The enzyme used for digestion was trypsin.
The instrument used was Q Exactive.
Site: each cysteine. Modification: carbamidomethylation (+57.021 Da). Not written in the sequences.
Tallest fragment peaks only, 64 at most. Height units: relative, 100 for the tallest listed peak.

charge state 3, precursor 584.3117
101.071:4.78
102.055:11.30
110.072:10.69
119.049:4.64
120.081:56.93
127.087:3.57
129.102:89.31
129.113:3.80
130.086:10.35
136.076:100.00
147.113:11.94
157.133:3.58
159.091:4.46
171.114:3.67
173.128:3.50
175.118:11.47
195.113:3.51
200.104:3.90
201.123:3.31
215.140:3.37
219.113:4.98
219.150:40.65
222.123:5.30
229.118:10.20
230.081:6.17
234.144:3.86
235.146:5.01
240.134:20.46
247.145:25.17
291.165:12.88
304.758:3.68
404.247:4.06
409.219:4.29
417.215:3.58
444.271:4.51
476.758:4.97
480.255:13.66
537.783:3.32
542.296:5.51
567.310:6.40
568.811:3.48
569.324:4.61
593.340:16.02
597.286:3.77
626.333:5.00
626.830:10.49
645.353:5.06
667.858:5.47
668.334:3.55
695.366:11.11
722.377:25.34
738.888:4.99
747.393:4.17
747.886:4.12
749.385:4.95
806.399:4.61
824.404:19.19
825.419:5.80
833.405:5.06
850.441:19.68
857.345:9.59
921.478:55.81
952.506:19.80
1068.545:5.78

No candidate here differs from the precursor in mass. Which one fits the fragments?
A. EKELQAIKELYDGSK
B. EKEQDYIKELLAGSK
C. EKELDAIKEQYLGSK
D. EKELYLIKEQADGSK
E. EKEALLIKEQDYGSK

Choose C, EKELDAIKEQYLGSK. The matched b and y ions number 5 for A, 5 for B, 12 for C, 5 for D and 4 for E.

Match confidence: very strong
Interpreted peaks: 101.07 [imm Q]; 102.06 [a1]; 129.10 [y1-H2O]; 130.09 [y1-NH3]; 136.08 [imm Y]; 147.11 [y1]; 234.14 [y2]; 240.13 [b2-H2O]; 291.17 [y3]; 404.25 [y4]; 476.76 [y8++]; 567.31 [y5]; 568.81 [y10++]; 597.29 [b5-H2O]; 626.33 [y11++]; 668.33 [b6-H2O]; 695.37 [y6]; 722.38 [b12-NH3++]; 738.89 [y13-NH3++]; 747.39 [y13++]; 806.40 [y7-H2O]; 824.40 [y7]; 952.51 [y8]